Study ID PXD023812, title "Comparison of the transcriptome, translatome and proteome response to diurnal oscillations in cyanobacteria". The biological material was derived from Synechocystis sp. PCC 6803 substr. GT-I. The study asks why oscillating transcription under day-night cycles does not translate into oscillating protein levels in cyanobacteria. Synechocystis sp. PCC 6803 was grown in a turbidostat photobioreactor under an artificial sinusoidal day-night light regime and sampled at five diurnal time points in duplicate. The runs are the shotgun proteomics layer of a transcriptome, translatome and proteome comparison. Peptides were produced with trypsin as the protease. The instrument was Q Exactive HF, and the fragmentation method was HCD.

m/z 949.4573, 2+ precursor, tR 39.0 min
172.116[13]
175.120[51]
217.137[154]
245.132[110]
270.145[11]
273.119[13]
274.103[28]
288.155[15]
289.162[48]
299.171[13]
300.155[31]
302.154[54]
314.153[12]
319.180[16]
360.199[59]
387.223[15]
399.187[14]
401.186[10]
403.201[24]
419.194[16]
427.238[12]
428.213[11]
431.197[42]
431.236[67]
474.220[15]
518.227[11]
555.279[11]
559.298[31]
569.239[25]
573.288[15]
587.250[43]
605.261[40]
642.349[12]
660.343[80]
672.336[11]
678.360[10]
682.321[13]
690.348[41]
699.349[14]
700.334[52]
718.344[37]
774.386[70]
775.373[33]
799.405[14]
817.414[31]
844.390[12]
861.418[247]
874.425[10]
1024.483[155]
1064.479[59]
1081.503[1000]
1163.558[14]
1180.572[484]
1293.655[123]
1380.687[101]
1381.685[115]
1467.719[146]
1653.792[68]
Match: MLGQ[Deamidated]SSLVGYSNTQAANR - 99%
Mods: deamidation on Q4 | Elemental formula: C78H128N24O29S | Monoisotopic mass: 1896.9000 Da | Error: +0.0 ppm | Protein match: Phycobilisome 8.9 kDa linker polypeptide, phycocyanin-associated, rod (cpcD, P73202) | Taxon: Synechocystis sp. | Observed mass: 1896.900 Da
Assignments: y10 (1081.503); y11 (1180.572); y8 (861.418); y9 (1024.483); a2 (217.137); y14 (1467.719); y12 (1293.655); y13 isotope (1381.685); b2 (245.132); y13 (1380.687); y6 (660.343); y7 (774.386); y16 (1653.792); y4 (431.236); y10-NH3 (1064.479); y3 (360.199); b3 (302.154); b7-H2O (700.334); y1 (175.120); y2 (289.162); b6-H2O (587.250); b4 (431.197); a7 (690.348); b6 (605.261); b7 (718.344); int. LGQ[Deamidated] (300.155); b8 (817.414); y5 (559.298); int. GQ[Deamidated]S (274.103); a4 (403.201); int. SSLV (387.223); int. SSL (288.155); b8-H2O (799.405); y8-NH3 (844.390); b5 (518.227); int. SSL-H2O (270.145)